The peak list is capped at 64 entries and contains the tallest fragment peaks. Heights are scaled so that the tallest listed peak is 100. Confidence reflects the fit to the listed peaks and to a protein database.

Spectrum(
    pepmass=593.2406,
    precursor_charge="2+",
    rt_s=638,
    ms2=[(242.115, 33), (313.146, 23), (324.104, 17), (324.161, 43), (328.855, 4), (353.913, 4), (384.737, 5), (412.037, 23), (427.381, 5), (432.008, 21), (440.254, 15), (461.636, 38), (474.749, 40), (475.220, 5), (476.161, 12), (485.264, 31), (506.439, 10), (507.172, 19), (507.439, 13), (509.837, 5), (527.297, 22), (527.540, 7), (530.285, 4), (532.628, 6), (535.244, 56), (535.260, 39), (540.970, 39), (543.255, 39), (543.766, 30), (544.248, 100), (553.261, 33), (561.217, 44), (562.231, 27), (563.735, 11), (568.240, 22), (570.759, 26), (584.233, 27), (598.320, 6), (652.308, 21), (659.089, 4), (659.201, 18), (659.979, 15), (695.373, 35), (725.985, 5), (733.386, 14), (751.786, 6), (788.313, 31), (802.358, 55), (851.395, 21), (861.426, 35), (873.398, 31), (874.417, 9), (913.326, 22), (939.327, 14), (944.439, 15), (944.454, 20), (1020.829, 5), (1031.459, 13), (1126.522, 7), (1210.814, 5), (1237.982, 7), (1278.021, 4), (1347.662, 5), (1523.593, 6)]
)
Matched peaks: 598.320 [y6] | 695.373 [y7] | 324.104 [b2] | 659.201 [b5] | 561.217 [b5-H3PO4] | 544.248 [precursor-H3PO4++] | 584.233 [precursor-H2O++]
Best match: S[+79.9663]RS[+79.9663]PAPPADK
Chance of being right: 0.90
Mods: phosphorylation on S1 and phosphorylation on S3
Mass error: +3.2 ppm
Backbone bonds with an ion: 4 of 9
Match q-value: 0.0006
Residues the ladder does not order: S1-R2, P6-K10

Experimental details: Sampled organism(s): Homo sapiens. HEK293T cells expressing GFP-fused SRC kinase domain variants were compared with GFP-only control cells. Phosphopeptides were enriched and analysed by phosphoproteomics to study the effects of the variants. Experimental condition: strain: HEK293T; material: cell lysate; extract: TiO2 phosphopeptide enrichment. Digestion: trypsin.